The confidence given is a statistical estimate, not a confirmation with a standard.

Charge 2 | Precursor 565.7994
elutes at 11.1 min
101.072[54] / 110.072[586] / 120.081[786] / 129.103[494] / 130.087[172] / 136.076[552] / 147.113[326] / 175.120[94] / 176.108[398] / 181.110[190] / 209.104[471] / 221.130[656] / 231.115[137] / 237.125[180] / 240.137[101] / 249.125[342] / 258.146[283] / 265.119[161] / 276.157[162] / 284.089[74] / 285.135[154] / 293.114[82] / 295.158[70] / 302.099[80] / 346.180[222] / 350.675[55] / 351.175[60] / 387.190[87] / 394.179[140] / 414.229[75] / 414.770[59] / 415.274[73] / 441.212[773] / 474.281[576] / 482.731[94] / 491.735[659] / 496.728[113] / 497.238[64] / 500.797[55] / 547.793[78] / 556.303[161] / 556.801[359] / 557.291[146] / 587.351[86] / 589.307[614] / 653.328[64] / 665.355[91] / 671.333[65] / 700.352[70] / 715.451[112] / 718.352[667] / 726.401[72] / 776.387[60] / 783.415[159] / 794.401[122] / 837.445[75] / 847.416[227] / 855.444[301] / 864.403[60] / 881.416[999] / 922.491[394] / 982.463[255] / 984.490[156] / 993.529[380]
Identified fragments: 120.08 = imm. F | 110.07 = imm. H | 129.10 = y1-H2O | 209.10 = b2 | 922.49 = y7 | 993.53 = y8 | 556.80 = p-H2O++ | 147.11 = y1 | 855.44 = b7 | 258.15 = y2-H2O | 181.11 = a2 | 130.09 = y1-NH3 | 276.16 = y2 | 984.49 = b8 | 557.29 = p-NH3++ | 794.40 = y6 | 665.36 = y5 | 387.19 = y3-H2O | 726.40 = b6 | 776.39 = y6-H2O
Suggested sequence: HAKEFLEEK
Posterior probability: 0.99
Alternatives: none in contention
Formula: C51H79N13O16 | Theoretical neutral mass: 1129.5768 Da | Matched intensity: 36% | Cleavages seen: 7 of 8 | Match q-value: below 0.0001 | Protein: Glutaredoxin family protein (C3Y92_02785, A0A4P6HGF8) | Precursor neutral mass: 1129.584 Da

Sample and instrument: Conditions of this sample: material: cells; genotype: wild type; treatment: electron donor: methanol; dose: 20 mM; medium: sulfate basal medium with cobalt and vitamin B12; time: mid-exponential phase. Digestion protease: trypsin. Instrument used: Orbitrap Exploris 480. Fragmentation used: HCD.